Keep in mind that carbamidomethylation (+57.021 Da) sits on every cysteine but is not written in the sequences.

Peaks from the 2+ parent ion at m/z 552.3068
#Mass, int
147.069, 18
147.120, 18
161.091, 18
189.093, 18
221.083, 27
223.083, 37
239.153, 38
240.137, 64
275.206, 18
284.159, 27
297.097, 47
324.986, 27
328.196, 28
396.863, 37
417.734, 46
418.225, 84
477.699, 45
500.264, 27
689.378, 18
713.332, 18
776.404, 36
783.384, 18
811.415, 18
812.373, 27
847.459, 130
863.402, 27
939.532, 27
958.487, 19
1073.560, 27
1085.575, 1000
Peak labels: 275.206 -> y2, 689.378 -> y6, 776.404 -> y7, 847.459 -> y8, 328.196 -> b3, 239.153 -> b2-H2O, 240.137 -> b2-NH3, 812.373 -> b8-NH3
Best match: QKASAEDVKK, probability 0.90
Mods: none | Elemental formula: C46H82N14O17 | Calculated mass: 1102.5982 Da | Share of listed intensity explained: 18% | Bond coverage: 4 of 9 | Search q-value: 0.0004 | Observed mass: 1102.599 Da | Order not shown by the fragments: Q1-K2, A5-V8

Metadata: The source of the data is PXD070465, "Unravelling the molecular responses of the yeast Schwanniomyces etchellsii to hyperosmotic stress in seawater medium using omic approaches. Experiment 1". Experimental condition: organism: Schwanniomyces etchellsii; strain: CECT 11406; material: yeast cells. Proteins were digested with trypsin. For these measurements the instrument was TripleTOF 6600+.